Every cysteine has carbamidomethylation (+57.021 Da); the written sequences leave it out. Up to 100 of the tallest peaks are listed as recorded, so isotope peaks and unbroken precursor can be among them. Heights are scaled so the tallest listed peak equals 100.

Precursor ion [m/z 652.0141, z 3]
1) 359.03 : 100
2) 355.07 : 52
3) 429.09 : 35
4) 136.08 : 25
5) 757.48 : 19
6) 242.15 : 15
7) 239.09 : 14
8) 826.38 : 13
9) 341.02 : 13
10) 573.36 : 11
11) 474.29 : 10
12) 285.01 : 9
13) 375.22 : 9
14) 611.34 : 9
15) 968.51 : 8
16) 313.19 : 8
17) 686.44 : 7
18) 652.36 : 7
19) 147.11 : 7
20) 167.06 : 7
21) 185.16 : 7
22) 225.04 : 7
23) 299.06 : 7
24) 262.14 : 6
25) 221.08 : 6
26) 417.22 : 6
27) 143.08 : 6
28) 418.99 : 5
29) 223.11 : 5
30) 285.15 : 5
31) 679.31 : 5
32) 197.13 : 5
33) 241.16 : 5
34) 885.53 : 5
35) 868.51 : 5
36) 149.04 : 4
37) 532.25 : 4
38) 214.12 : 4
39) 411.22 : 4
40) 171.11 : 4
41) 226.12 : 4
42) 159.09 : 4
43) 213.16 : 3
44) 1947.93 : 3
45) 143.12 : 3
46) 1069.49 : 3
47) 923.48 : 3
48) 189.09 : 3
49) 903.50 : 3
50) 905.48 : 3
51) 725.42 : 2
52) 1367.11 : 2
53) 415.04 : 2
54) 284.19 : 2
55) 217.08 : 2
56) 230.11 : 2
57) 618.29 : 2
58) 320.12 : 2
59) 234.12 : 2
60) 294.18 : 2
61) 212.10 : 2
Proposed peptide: AAVAAASYSNYQAIVVLDK
Posterior probability: 99%
Alternative assignments: none close
Elemental formula: C88H140N22O28
Calculated mass: 1953.0207 Da
Matched intensity: 27%
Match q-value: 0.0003
Neutral mass: 1953.020 Da
Interpreted peaks: 136.08 = immonium Y | 757.48 = y7 | 242.15 = b3 | 573.36 = y5 | 474.29 = y4 | 375.22 = y3 | 313.19 = b4 | 686.44 = y6 | 147.11 = y1 | 262.14 = y2 | 143.08 = b2 | 885.53 = y8 | 868.51 = y8-NH3 | 214.12 = int(AAA) | 1069.49 = b11 | 284.19 = int(AIV) | 230.11 = int(AAS) | 212.10 = int(AAS-H2O)

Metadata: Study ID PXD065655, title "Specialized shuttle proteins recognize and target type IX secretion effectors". The sample was prepared from Flavobacterium johnsoniae. The sample: strain: CJ1827 (streptomycin-resistant derivative of ATCC 17061); material: cell lysate; medium: Casitone Yeast Extract (CYE); extract: anti-GFP co-immunoprecipitation after DSSO cross-linking. Protease: trypsin. Data acquired on Q Exactive Plus. Fragment m/z values are singly charged equivalents where a charge could be assigned, and as recorded otherwise.